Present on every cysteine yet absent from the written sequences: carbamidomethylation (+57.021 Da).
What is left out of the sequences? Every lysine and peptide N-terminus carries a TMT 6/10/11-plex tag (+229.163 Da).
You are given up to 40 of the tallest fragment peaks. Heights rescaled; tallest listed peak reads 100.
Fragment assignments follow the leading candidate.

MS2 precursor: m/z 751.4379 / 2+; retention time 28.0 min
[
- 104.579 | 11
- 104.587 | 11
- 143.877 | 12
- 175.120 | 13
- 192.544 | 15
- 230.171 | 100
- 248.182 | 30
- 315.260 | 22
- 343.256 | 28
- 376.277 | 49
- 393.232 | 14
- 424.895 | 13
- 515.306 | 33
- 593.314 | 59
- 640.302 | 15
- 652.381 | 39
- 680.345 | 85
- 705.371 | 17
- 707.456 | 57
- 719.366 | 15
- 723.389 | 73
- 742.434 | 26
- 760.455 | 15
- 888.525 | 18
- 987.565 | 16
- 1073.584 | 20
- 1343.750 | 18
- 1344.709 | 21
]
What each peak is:
376.277	y1 +K
760.455	y5
343.256	b1 +L
515.306	b3 +GD
742.434	b5 +VQ
315.260	a1
230.171	whole tag
Shortlist: {"LGDVQGVNNK": 0.99}
Mods: only the fixed ones; Elemental formula: C59[13C]8H114N16[15N]2O20; Monoisotopic mass: 1500.8666 Da; Error: -3.6 ppm; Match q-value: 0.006; Measured neutral mass: 1500.861 Da; Residues the ladder does not order: G2-D3, V4-Q5, G6-N9

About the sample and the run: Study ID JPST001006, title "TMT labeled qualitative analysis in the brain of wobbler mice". The sample was obtained from Mus musculus. The study compares brain proteomes of wobbler mice, a model of amyotrophic lateral sclerosis (ALS), with wild-type littermates. Samples were TMT-labelled, pooled and fractionated at high pH; each run is one fraction of the pooled mixture. The sample: material: brain; tmt mix: wobbler and wild type; fraction: 12. The digesting enzyme was trypsin. What were the spectra measured on? Q Exactive.